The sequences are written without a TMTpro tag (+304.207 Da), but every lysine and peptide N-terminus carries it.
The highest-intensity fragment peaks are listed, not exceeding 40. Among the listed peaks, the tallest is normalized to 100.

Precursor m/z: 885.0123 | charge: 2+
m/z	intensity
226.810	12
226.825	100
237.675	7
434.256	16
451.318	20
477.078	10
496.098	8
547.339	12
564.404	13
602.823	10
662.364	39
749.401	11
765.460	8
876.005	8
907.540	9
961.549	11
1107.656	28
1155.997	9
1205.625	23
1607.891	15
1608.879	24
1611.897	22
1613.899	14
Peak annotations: [(451.318, "y1"), (564.404, "y2"), (907.540, "y5"), (1107.656, "y7"), (434.256, "b1"), (547.339, "b2"), (662.364, "b3"), (749.401, "b4"), (961.549, "b6"), (1205.625, "b8"), (876.005, "parent-H2O 2+")]
Candidate peptides:
1) ELN[Deamidated]SIVEDLK: very strong
Modified residues: deamidation on N3 | Theoretical neutral mass: 1768.0115 Da | Error: -0.8 ppm | Intensity explained: 44% | Backbone bonds with an ion: 8 of 9 | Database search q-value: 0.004 | Organism: Bdellovibrio bacteriovorus | Observed mass: 1768.010 Da | Order not fixed by the main ion series: E7-D8

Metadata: Protease for the digest: trypsin. Spectra from Orbitrap Fusion Lumos.